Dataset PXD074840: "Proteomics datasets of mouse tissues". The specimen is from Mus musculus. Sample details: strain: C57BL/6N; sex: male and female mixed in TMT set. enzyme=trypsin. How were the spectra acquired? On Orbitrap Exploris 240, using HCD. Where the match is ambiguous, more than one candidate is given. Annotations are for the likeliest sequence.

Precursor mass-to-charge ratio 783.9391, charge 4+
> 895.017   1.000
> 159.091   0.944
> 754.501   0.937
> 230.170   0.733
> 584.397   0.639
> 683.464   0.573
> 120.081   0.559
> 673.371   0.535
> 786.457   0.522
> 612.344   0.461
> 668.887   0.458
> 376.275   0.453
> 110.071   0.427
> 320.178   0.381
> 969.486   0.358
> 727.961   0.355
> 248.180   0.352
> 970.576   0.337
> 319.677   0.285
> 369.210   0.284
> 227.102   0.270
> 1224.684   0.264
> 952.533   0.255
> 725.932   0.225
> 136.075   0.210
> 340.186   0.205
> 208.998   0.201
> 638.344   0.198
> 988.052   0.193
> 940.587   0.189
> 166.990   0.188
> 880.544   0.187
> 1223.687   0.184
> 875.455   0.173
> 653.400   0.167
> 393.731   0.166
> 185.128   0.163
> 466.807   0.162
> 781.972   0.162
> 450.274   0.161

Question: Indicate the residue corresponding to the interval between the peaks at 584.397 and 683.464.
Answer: gap=99.067; residue=valine (V); residue mass=99.068

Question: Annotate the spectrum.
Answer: 376.275 y1 +K[+229.1629], 1223.687 y7, 612.344 y7++, 668.887 y8++ +L, 781.972 y10++ +LL, 895.017 y12++ +PE, 952.533 y13++ +D, 988.052 y14++ +A, 584.397 b4, 683.464 b5 +V, 754.501 b6 +A, 940.587 b7 +W, 185.128 int(LA), 227.102 int(PE), 340.186 int(PEL), 159.091 immonium W, 230.170 tag ion, 1224.684 y7 isotope

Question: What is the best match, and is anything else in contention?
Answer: [+229.1629]-GILAVAWSMADPELLLSC[+57.0215]GK[+229.1629]DAK[+229.1629] (confidence 99%)

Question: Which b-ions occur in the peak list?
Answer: b4, b5, b6 and b7.

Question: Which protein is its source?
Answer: Protein transport protein Sec31A (Sec31a, Q3UPL0), residues 262 to 284.

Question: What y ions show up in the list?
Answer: y1, y7, y8, y10, y12, y13 and y14.